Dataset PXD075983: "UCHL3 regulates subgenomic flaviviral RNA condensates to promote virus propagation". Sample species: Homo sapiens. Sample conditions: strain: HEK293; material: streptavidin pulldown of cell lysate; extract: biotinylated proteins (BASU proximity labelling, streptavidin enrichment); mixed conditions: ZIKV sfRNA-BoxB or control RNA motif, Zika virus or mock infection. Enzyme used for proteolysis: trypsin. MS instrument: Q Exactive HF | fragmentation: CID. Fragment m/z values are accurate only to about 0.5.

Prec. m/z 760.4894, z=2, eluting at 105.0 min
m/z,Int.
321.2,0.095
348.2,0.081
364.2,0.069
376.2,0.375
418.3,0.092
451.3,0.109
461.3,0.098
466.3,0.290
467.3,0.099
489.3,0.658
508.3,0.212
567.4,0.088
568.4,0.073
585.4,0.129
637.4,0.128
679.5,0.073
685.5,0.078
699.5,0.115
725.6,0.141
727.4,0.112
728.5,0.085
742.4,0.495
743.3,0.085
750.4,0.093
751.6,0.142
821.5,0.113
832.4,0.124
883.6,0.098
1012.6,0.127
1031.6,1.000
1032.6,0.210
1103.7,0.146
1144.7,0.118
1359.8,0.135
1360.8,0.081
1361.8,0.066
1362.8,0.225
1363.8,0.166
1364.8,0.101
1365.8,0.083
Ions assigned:
a1	348.2
b1	376.2
y1	451.3
a2	461.3
b2	489.3
y2	508.3
y3	637.4
b4	699.5
y4	750.4
precursor-18^2	751.6
y5	821.5
b6	883.6
b7	1012.6
y7	1031.6
y7 M+1	1032.6
y8	1144.7
Leading candidate: (+304.21)-AIPLALEGK(+304.21)
Match confidence: very high
Not ruled out: none in contention
Chemical formula: C58[13C]14H124N12[15N]4O18; Bond coverage: 7 of 8; Precursor neutral mass: 1518.964 Da; Residues the ladder does not order: P3-L4